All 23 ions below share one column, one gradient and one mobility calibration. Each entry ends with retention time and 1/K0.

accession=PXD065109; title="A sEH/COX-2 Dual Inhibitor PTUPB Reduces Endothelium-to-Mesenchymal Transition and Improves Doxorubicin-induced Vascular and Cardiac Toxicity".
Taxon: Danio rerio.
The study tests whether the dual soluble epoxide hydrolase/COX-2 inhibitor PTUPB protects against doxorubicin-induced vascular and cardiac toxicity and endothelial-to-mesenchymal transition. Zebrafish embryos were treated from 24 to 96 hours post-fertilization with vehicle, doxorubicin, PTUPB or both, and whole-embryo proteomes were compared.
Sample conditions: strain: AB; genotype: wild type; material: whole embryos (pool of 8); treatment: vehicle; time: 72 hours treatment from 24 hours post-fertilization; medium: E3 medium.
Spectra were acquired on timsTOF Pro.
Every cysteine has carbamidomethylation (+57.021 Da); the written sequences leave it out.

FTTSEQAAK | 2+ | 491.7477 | 18.8 min | 0.757
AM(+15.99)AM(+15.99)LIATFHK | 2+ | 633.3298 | 67.5 min | 0.893
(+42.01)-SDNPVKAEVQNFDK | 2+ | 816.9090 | 58.2 min | 1.039
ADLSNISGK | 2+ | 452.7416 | 50.2 min | 0.753
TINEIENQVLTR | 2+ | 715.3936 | 62.6 min | 0.965
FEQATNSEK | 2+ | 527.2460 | 16.6 min | 0.814
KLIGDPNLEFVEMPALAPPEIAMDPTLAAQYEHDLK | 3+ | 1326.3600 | 68.9 min | 1.148
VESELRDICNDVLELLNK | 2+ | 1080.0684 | 68.3 min | 1.173
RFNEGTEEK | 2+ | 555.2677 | 16.4 min | 0.858
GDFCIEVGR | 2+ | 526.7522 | 62.8 min | 0.817
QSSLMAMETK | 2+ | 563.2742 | 57.6 min | 0.847
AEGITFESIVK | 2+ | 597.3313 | 67.1 min | 0.885
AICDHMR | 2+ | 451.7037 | 19.1 min | 0.778
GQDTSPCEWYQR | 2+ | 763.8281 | 52.7 min | 0.960
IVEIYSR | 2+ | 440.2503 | 58.8 min | 0.788
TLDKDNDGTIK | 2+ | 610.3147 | 19.0 min | 0.874
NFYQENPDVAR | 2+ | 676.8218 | 52.9 min | 0.901
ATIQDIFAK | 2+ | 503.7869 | 67.1 min | 0.820
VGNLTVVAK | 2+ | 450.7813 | 57.2 min | 0.763
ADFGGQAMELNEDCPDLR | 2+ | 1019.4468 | 60.2 min | 1.094
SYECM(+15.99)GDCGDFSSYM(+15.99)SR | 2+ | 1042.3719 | 50.0 min | 1.089
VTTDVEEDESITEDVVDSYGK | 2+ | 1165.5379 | 60.3 min | 1.211
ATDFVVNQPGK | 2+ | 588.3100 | 52.5 min | 0.845